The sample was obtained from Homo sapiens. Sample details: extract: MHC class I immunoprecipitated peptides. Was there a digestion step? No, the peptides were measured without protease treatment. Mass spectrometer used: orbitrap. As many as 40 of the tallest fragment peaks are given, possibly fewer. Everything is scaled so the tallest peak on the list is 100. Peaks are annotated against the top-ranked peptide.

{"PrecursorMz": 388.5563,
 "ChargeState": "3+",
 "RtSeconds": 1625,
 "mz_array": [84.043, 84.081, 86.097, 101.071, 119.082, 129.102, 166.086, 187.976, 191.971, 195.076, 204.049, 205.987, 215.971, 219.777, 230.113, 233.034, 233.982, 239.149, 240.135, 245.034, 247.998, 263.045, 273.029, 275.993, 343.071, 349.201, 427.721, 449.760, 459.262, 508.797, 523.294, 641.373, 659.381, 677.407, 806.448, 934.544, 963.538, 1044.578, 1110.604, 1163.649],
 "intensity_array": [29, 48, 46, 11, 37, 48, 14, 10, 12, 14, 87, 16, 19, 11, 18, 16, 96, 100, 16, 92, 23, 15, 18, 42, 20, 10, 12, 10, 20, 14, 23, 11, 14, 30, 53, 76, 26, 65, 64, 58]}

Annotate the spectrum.
934.54 y7 | 1163.65 precursor | 806.45 y6 | 84.08 imm. K-NH3 | 86.10 imm. L/I | 677.41 y5 | 84.04 imm. E-H2O | 523.29 y8-NH3++ | 459.26 y7-NH3++ | 230.11 b2 | 166.09 y1 | 101.07 imm. Q

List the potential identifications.
TQKENLRKF
Chance of being right: 99%